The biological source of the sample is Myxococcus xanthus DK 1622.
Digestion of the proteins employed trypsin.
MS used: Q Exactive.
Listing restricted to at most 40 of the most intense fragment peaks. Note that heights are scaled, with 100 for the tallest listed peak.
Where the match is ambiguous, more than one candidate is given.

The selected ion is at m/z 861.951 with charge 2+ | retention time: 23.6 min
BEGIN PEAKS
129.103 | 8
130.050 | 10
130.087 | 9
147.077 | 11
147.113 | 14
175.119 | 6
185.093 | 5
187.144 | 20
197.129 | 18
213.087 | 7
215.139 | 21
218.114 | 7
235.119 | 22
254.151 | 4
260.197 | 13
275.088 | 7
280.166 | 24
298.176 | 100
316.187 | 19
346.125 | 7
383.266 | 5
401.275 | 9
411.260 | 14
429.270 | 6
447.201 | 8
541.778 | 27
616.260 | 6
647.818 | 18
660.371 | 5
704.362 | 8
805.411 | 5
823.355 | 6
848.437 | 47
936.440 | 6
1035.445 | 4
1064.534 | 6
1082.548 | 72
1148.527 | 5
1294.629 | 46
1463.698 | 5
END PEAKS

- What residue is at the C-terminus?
  K, lysine.

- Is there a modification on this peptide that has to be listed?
  Negative.

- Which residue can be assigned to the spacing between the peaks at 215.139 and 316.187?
  The spacing comes out at 101.048. That corresponds to threonine (T), residue mass 101.048.

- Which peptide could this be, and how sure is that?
  ITTLPDPHPTSSSELK
Probability correct: 99%

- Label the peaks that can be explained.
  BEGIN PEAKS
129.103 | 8 y1-18
130.050 | 10 ?
130.087 | 9 y1-17
147.077 | 11 ?
147.113 | 14 y1
175.119 | 6 ?
185.093 | 5 int PD-28
187.144 | 20 a2
197.129 | 18 b2-18
213.087 | 7 int PD
215.139 | 21 b2
218.114 | 7 ?
235.119 | 22 int PH
254.151 | 4 ?
260.197 | 13 y2
275.088 | 7 ?
280.166 | 24 ?
298.176 | 100 b3-18
316.187 | 19 b3
346.125 | 7 ?
383.266 | 5 ?
401.275 | 9 a4
411.260 | 14 b4-18
429.270 | 6 b4
447.201 | 8 int PDPH
541.778 | 27 y10^2
616.260 | 6 ?
647.818 | 18 y12^2
660.371 | 5 ?
704.362 | 8 y13^2
805.411 | 5 y15^2
823.355 | 6 ?
848.437 | 47 y8
936.440 | 6 ?
1035.445 | 4 ?
1064.534 | 6 y10-18
1082.548 | 72 y10
1148.527 | 5 ?
1294.629 | 46 y12
1463.698 | 5 b14
END PEAKS